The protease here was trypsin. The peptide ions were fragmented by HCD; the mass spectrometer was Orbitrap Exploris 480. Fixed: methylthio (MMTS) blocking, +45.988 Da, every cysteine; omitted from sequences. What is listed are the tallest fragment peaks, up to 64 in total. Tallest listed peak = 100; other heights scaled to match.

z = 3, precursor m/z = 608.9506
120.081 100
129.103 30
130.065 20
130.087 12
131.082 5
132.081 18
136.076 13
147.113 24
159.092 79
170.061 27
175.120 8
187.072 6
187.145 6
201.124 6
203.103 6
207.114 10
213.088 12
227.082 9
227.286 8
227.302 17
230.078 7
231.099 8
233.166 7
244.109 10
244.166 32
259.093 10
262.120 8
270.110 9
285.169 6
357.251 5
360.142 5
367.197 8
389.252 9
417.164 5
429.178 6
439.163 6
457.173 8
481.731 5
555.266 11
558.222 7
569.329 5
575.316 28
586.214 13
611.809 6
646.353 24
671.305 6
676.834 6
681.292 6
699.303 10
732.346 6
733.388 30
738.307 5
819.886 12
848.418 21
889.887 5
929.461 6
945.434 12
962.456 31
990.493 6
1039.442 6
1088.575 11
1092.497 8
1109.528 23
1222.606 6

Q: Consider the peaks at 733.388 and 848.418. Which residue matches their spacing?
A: They sit 115.030 apart, and that matches aspartate (D) (residue mass 115.027).

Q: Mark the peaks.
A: 147.113 = y1 +K, 389.252 = y3 +NK, 575.316 = y5 +GE, 646.353 = y6 +A, 733.388 = y7 +S, 367.197 = y7^2, 848.418 = y8 +D, 962.456 = y9 +N, 481.731 = y9^2, 1109.528 = y10 +F, 555.266 = y10^2, 1222.606 = y11 +L, 611.809 = y11^2, 819.886 = y15^2, 244.109 = b2 +WG, 129.103 = y1-H2O, 130.087 = y1-NH3, 945.434 = y9-NH3, 1092.497 = y10-NH3, 187.072 = int GE, 203.103 = int TE-CO, 213.088 = int TE-H2O, 230.078 = int ND, 231.099 = int TE, 259.093 = int EE, 262.120 = int FN, 360.142 = int TEE, 417.164 = int GTEE, 120.081 = imm(F), 159.092 = imm(W)

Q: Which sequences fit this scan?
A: WGTEELFNDSAGENKK
Probability correct: 99%

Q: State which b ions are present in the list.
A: b2.